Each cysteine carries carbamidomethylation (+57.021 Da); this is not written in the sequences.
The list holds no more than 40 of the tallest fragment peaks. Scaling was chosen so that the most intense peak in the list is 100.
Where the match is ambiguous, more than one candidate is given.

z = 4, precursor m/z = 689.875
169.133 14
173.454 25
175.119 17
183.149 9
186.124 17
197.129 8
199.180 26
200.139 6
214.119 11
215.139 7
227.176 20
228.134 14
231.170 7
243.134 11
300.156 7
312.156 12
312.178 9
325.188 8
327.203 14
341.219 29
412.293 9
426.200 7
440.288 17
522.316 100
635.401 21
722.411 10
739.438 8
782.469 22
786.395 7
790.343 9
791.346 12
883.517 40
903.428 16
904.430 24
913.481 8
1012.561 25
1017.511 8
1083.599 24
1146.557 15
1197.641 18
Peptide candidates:
- ILNVLGEPVDNQGPLNAETFLPIHR (prob. 50%)
- ILNVLGEPVDNQGPINAETFLPIHR (prob. 50%)
Neutral mass: 2755.471 Da
Fragment ions (first sequence): 169.133 = PV-CO internal, 175.119 = y1, 186.124 = NV-CO internal, 197.129 = PV internal, 199.180 = a2, 200.139 = LN-CO internal, 214.119 = NV internal, 227.176 = b2, 228.134 = LN internal, 300.156 = LGE internal, 312.156 = PVD internal, 312.178 = y2, 325.188 = PLN internal, 327.203 = LNV internal, 341.219 = b3, 412.293 = a4, 426.200 = PVDN internal, 440.288 = b4, 522.316 = y4, 635.401 = y5, 722.411 = b7-NH3, 739.438 = b7, 782.469 = y6, 883.517 = y7, 1012.561 = y8, 1083.599 = y9, 1197.641 = y10

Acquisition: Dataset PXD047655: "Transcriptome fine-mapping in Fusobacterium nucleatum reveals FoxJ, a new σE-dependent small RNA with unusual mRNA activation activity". Species: Fusobacterium nucleatum subsp. nucleatum ATCC 23726. Sample conditions: strain: ATCC 23726; material: cells; genome: NZ_CP028109.1. The digest was prepared with trypsin. Spectra from Orbitrap Fusion, fragmentation method HCD.